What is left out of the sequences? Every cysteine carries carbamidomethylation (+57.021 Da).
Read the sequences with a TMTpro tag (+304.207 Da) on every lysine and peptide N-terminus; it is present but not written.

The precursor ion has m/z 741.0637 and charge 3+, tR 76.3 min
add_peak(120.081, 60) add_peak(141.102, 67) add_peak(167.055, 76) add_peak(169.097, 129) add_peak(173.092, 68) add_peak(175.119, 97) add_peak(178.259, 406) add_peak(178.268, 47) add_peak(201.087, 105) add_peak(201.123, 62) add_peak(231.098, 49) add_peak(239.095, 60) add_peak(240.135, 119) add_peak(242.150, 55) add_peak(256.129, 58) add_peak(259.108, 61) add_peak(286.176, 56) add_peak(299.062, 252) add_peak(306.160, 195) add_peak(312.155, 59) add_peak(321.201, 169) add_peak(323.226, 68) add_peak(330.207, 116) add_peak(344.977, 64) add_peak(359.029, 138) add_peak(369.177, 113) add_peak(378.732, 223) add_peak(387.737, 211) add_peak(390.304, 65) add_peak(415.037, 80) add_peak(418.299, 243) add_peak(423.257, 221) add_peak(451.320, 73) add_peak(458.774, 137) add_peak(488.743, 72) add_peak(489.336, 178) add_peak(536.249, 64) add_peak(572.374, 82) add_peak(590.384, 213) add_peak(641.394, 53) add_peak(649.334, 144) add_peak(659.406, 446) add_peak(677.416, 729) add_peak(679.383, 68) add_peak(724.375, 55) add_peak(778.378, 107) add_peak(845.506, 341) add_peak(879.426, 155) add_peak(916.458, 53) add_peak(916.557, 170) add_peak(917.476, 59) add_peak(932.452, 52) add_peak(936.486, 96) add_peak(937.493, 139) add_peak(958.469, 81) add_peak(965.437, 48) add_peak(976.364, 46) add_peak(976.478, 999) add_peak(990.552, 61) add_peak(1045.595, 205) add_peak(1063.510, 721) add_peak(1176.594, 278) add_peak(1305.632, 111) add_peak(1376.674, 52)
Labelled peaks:
| m/z | ion |
|---|---|
| 175.119 | y1 |
| 306.160 | y2 |
| 536.249 | y4 |
| 649.334 | y5 |
| 778.378 | y6 |
| 879.426 | y7 |
| 976.478 | y8 |
| 488.743 | y8^2 |
| 1063.510 | y9 |
| 1176.594 | y10 |
| 1305.632 | y11 |
| 1376.674 | y12 |
| 418.299 | b1 |
| 489.336 | b2 |
| 590.384 | b3 |
| 677.416 | b4 |
| 845.506 | b6 |
| 1045.595 | b8 |
| 958.469 | y8-H2O |
| 572.374 | b3-H2O |
| 659.406 | b4-H2O |
| 390.304 | a1 |
| 141.102 | int(PA-CO) |
| 169.097 | int(PA) |
| 173.092 | int(AT) |
| 201.087 | int(AE) |
| 201.123 | int(LS) |
| 231.098 | int(TE) |
| 240.135 | int(PAA) |
| 256.129 | int(SPA) |
| 369.177 | int(PAAE) |
Proposed sequence: IATSPAAELSPTELTEMR
Est. probability: 99%
Next best: none
Mods: only the fixed ones
Monoisotopic mass: 2220.1632 Da
Precursor error: +2.7 ppm
Explained intensity: 64%
Bonds covered: 15 of 17
Protein: Large ribosomal subunit protein mL39 (Mrpl39, Q9JKF7)
Protein positions: 24-41
Taxon: Mus musculus
Measured neutral mass: 2220.169 Da
Residues the ladder does not order: P5-A6, T15-E16

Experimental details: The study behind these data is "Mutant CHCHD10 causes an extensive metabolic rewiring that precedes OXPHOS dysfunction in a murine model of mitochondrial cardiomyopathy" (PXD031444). Species of origin: Mus musculus. Sample conditions: material: heart. Enzyme used for proteolysis: trypsin. The measurements used Orbitrap Fusion Lumos as the mass spectrometer and HCD for fragmentation.